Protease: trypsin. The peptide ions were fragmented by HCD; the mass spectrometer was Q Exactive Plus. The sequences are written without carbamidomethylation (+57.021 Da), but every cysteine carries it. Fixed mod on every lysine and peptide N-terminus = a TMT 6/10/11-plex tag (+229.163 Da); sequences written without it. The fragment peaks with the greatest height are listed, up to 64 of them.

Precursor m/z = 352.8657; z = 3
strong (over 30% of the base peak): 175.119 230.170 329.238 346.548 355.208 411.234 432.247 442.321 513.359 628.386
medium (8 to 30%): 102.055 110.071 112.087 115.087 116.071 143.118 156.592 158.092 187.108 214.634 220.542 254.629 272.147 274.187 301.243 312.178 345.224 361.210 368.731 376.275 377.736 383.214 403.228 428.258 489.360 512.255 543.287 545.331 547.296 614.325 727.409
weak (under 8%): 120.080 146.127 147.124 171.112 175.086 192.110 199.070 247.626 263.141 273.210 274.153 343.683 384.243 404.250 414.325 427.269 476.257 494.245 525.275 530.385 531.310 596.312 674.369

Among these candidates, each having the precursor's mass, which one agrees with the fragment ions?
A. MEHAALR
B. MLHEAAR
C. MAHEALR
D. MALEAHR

Choice D, MALEAHR.

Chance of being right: 0.99
Peak labels: 175.119 y1+; 432.247 b2+; 230.170 tag ion; 383.214 y3+; 158.092 y1-NH3+; 545.331 b3+; 512.255 y4+; 102.055 imm(E); 361.210 b1+; 112.087 imm(R-NH3); 312.178 y2+; 156.592 y2++; 110.071 imm(H); 494.245 y4-H2O+; 674.369 b4+; 192.110 y3++; 247.626 y4-H2O++; 404.250 a2+